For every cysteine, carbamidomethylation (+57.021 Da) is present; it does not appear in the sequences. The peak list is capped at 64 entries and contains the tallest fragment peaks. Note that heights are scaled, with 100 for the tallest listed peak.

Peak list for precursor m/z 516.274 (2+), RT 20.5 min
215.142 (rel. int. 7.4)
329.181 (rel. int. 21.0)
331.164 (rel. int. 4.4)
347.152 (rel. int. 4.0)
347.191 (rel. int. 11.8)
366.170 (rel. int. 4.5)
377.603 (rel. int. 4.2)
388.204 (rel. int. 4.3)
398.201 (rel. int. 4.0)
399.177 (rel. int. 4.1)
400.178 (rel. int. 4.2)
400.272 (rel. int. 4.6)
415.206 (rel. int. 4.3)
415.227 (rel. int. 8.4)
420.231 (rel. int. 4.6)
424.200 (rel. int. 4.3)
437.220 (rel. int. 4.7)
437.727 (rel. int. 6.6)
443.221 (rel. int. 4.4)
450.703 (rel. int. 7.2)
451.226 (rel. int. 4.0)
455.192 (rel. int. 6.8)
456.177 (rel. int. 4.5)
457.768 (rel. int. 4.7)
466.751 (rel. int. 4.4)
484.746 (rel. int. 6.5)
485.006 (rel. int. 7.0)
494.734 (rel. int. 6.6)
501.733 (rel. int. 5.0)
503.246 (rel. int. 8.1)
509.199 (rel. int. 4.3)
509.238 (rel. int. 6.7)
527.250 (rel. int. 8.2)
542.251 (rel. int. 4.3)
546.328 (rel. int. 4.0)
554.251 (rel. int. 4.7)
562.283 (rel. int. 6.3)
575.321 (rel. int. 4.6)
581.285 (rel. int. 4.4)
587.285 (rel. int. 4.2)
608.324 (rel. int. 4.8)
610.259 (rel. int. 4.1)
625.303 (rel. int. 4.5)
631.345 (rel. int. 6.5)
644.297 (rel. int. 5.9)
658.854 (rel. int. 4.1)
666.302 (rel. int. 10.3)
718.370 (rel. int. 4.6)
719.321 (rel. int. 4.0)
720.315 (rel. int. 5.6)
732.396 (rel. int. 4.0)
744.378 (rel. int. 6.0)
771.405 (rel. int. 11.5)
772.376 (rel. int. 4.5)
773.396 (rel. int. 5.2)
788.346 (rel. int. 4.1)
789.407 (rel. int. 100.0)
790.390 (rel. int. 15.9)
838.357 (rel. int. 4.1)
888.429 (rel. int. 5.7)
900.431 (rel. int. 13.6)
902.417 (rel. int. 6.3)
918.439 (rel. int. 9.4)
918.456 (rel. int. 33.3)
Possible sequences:
1. LQ[+0.9840]GTNAVEAK - very strong, 99%
Modified residues: deamidation on Q2
Calculated mass: 1030.5295 Da
Matched intensity: 42%
Protein match: Succinate--CoA ligase [ADP-forming] subunit beta (sucC, A0A3M7L5H1)
Location: 359-368
Species: Chryseobacterium nematophagum
Neutral mass: 1030.533 Da
Stretches of unproven order: N5-V7, E8-K10
Matched peaks: 347.191: y3; 631.345: y6; 732.396: y7; 789.407: y8; 918.456: y9; 329.181: y3-H2O; 771.405: y8-H2O; 772.376: y8-NH3; 900.431: y9-H2O; 215.142: a2

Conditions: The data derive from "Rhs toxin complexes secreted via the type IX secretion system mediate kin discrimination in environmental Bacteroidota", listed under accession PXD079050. The material is from Chryseobacterium nematophagum. Digestion: trypsin. Instrument: timsTOF HT.